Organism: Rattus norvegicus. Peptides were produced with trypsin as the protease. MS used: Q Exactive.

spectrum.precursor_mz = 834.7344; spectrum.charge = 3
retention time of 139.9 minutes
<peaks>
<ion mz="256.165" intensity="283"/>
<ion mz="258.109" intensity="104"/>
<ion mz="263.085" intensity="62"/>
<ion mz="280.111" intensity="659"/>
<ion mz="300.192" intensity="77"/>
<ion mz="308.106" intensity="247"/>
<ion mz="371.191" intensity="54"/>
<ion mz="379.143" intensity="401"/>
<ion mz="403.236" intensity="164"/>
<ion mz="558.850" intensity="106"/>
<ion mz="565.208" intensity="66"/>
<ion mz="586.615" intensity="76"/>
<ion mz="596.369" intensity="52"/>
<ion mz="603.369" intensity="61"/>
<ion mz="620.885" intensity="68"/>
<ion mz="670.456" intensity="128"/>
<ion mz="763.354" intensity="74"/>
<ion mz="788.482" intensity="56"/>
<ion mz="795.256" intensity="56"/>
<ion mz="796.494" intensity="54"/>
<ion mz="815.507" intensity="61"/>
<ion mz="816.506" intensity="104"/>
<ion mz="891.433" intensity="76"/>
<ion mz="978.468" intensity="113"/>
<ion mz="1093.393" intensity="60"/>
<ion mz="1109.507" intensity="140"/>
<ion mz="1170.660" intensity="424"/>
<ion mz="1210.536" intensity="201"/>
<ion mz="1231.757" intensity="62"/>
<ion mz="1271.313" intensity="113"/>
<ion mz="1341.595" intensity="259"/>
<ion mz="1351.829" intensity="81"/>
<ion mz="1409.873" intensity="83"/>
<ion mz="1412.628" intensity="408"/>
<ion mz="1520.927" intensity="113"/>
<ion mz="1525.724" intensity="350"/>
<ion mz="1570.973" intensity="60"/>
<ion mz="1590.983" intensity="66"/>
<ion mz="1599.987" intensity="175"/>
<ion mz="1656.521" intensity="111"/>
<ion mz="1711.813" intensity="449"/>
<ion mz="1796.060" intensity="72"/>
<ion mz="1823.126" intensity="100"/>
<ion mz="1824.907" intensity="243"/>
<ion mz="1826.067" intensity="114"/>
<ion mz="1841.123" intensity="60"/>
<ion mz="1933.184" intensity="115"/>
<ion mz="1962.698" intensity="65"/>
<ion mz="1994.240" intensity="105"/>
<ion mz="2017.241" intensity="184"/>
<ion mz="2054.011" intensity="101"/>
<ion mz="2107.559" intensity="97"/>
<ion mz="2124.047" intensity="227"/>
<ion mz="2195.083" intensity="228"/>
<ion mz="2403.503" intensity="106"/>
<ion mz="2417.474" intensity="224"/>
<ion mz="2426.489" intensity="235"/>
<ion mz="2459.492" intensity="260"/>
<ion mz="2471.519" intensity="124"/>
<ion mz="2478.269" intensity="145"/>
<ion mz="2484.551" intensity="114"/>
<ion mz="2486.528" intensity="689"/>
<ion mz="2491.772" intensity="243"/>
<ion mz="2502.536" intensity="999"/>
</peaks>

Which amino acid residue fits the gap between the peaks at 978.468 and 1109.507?
That is a gap of 131.039, so it matches methionine (M) (residue mass 131.040).

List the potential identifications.
C[Carbamidomethyl]FAADIISVLAMTMSGEREC[Carbamidomethyl]LK (very high)

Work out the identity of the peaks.
internal-AAD	258.109
a_2	280.111
internal-ISV	300.192
b_2	308.106
internal-AADI	371.191
b_3	379.143
b_5	565.208
y_13^2	763.354
y_7	891.433
y_8	978.468
y_9	1109.507
y_11	1341.595
y_12	1412.628
y_13	1525.724
y_15	1711.813
y_16	1824.907
y_19	2124.047
y_20	2195.083

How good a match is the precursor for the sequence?
Calc. m/z 834.7335, error +1.1 ppm.